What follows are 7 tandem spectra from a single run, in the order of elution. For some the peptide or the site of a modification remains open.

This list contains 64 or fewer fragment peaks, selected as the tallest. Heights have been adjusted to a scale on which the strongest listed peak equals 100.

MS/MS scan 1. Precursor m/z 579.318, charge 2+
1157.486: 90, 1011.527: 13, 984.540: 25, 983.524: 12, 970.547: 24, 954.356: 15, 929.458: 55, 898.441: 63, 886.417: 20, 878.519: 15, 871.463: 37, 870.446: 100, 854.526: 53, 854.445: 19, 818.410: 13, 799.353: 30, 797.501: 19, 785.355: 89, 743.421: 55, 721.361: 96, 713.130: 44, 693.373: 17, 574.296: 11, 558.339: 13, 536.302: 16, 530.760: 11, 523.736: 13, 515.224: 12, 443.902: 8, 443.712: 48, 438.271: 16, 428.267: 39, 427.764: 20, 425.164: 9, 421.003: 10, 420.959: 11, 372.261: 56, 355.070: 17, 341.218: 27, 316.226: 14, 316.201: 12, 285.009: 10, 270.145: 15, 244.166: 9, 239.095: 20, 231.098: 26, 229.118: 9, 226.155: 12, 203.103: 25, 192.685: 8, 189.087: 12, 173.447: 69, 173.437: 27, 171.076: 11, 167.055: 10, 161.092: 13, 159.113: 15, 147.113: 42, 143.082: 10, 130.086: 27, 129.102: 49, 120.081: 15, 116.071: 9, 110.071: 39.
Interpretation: STDGPGRNILK [firm, 98%]
Interpreted peaks:
129.102 y1-H2O
130.086 y1-NH3
147.113 y1
161.092 a2
171.076 b2-H2O
189.087 b2
341.218 int. NIL
427.764 y8++
785.355 b8
797.501 y7
854.526 y8
870.446 a9
898.441 b9
983.524 a10
1011.527 b10

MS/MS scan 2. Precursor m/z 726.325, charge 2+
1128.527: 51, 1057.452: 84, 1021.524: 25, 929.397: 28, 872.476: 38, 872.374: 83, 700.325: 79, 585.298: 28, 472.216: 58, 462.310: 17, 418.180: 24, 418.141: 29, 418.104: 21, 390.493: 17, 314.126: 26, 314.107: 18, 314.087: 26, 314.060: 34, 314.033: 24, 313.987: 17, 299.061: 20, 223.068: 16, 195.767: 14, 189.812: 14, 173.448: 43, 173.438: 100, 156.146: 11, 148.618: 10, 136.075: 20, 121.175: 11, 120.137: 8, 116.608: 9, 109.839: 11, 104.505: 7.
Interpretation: unidentified

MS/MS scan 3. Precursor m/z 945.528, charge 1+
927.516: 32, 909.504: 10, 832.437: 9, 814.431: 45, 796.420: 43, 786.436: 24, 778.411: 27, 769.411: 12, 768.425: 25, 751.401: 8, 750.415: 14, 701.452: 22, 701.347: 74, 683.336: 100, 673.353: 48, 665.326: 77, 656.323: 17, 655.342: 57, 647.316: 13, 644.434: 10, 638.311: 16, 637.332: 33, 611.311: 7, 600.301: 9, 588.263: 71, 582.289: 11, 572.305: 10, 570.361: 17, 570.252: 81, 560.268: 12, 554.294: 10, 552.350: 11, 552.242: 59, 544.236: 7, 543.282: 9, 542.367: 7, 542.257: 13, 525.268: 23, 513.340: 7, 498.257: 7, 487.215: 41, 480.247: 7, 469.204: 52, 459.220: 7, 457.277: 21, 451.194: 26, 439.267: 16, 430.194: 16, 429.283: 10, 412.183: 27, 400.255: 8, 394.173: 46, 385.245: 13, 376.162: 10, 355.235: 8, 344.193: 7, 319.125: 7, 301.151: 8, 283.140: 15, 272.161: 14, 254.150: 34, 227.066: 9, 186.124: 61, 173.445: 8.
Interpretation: EDGKGTILI [firm, 99%]
Interpreted peaks:
254.150 int. GTI-H2O
272.161 int. GTI
301.151 int. DGK
344.193 int. GKGT
385.245 int. GTIL
400.255 int. KGTI
412.183 b4-H2O
430.194 b4
459.220 a5
469.204 b5-H2O
487.215 b5
560.268 a6
570.252 b6-H2O
588.263 b6
644.434 y6
673.353 a7
683.336 b7-H2O
701.347 b7
701.452 y7
786.436 a8
796.420 b8-H2O
814.431 b8
927.516 precursor-H2O

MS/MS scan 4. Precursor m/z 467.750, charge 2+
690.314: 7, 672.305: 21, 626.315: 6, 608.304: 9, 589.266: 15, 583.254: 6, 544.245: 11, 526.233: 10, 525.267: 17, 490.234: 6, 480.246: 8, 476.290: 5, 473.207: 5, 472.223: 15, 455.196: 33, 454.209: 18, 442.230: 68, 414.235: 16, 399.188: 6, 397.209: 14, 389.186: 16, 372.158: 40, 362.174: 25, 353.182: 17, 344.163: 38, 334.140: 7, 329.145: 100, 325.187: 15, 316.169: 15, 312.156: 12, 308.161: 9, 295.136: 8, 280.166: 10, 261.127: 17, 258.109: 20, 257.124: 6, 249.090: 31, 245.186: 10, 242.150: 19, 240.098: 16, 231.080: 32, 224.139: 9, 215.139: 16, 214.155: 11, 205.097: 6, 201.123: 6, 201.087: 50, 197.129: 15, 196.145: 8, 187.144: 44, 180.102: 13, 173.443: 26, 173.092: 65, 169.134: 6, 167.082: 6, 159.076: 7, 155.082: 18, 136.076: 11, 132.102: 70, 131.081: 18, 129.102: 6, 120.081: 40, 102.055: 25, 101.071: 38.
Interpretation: AEQLM[Oxidation]TLI [good, 95%]
Interpreted peaks:
101.071 imm Q
102.055 imm E
132.102 y1
173.092 a2
201.087 b2
245.186 y2
329.145 b3
344.163 int. LM[Oxidation]T-H2O
362.174 int. LM[Oxidation]T
389.186 int. QLM[Oxidation]
414.235 a4
442.230 b4
490.234 int. QLM[Oxidation]T
525.267 b5-CH4SO
589.266 b5
626.315 b6-CH4SO
672.305 b6-H2O
690.314 b6

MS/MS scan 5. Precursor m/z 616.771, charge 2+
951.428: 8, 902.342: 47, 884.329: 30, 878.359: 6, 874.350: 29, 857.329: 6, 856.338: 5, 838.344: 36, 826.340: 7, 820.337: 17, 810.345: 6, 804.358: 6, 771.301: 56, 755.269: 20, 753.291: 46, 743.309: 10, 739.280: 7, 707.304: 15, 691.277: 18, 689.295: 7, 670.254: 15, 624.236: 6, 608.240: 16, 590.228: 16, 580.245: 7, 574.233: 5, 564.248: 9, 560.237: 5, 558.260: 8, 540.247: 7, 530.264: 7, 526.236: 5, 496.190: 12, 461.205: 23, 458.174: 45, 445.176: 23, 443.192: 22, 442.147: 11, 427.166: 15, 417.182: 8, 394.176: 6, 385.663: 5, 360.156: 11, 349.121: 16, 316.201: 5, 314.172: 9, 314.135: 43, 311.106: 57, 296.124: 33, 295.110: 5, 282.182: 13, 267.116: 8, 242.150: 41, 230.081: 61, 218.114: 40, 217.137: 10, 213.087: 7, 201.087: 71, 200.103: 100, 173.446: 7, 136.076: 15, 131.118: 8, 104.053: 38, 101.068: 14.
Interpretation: YM[Oxidation]FPDTMLQA [good, 95%]
Interpreted peaks:
104.053 imm M
136.076 imm Y
200.103 y2-H2O
201.087 y2-NH3
218.114 y2
296.124 int. PDT-H2O
311.106 b2
314.135 int. PDT
314.172 y3-NH3
360.156 int. FPD
394.176 b3-CH4SO
445.176 int. PDTM
458.174 b3
461.205 int. FPDT
558.260 int. PDTML
670.254 b5
707.304 b6-CH4SO
743.309 a6
753.291 b6-H2O
771.301 b6
838.344 b7-CH4SO
874.350 a7
884.329 b7-H2O
902.342 b7
951.428 b8-CH4SO

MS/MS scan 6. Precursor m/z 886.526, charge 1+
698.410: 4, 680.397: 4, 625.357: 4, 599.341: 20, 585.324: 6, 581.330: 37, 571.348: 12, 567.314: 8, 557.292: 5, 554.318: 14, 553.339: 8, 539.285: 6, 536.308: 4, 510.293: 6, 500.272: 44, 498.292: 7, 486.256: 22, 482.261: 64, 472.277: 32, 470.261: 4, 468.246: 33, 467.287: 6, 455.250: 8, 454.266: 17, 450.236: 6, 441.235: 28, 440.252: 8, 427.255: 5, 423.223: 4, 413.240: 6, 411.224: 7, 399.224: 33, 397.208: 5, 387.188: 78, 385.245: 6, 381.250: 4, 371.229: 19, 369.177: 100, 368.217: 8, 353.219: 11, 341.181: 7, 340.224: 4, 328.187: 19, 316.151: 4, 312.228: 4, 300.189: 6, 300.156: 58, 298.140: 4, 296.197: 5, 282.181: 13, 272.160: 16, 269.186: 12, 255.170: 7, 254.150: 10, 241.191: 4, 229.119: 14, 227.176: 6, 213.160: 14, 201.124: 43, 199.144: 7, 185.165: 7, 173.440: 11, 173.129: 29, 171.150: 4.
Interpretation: SIADLVVAV [good, 90%]
Interpreted peaks:
171.150 int. VV-CO
173.129 a2
185.165 int. LV-CO
199.144 int. VV
201.124 b2
213.160 int. LV
229.119 int. DL
272.160 b3
300.156 int. IAD
312.228 int. LVV
328.187 int. DLV
369.177 b4-H2O
387.188 b4
399.224 int. ADLV
413.240 int. IADL
427.255 int. DLVV
472.277 a5
482.261 b5-H2O
500.272 b5
571.348 a6
581.330 b6-H2O
599.341 b6
680.397 b7-H2O
698.410 b7

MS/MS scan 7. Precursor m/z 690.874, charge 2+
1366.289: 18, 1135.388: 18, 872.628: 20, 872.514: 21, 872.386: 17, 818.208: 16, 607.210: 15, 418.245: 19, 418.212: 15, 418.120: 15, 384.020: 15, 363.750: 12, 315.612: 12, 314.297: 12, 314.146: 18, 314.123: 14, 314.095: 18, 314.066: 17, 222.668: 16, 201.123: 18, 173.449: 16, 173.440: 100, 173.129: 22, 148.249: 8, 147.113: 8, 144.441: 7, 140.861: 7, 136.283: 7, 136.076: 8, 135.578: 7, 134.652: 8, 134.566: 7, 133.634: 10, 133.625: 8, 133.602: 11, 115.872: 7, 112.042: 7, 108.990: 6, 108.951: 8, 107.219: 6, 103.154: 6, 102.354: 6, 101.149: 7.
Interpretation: none found

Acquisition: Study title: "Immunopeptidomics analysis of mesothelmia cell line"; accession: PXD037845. The sample material stems from Homo sapiens. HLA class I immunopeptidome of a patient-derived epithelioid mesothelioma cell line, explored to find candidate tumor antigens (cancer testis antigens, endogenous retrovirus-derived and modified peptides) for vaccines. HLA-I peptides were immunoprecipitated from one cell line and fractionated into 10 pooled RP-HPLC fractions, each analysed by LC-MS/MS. The peptides were analyzed without enzymatic digestion. Analysis was carried out on Orbitrap Fusion.